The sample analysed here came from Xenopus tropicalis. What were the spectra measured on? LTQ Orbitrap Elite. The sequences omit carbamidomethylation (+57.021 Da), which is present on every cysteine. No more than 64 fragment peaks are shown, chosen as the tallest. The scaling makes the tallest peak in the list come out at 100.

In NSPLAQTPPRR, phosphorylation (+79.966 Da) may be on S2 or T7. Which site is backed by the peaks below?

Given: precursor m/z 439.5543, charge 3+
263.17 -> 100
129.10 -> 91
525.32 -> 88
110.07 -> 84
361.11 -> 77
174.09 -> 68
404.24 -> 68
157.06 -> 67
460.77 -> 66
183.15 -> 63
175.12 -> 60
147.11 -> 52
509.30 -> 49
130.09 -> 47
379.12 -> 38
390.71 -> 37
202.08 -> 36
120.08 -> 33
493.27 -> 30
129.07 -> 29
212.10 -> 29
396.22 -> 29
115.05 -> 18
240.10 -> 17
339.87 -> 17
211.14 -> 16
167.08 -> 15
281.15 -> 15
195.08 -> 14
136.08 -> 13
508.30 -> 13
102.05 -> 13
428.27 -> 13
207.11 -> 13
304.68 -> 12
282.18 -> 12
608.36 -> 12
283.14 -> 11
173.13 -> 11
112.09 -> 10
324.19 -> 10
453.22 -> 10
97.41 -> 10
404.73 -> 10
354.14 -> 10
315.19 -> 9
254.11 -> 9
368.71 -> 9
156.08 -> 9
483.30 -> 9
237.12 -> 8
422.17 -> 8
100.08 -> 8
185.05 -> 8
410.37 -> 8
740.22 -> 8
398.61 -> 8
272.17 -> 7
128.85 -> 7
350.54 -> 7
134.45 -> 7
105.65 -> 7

The residue carrying it is T7: NSPLAQT(+79.97)PPRR. The site that agrees with b(2) at 202.08 and y(7)^2 at 453.22 is T7 and not S2.

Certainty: 99%
Fragment ions:
m/z 263.17: y(4)^2
m/z 525.32: y(4)
m/z 174.09: a(2)
m/z 404.24: y(7)-98^2
m/z 460.77: y(8)-98^2
m/z 175.12: y(1)
m/z 509.30: y(9)-98^2
m/z 202.08: b(2)
m/z 508.30: y(4)-17
m/z 428.27: y(3)
m/z 304.68: y(5)-98^2
m/z 282.18: int PLA
m/z 608.36: y(5)-98
m/z 112.09: imm. R-17
m/z 453.22: y(7)^2
m/z 404.73: y(7)-98^2 iso1
m/z 368.71: y(6)-98^2
m/z 185.05: b(2)-17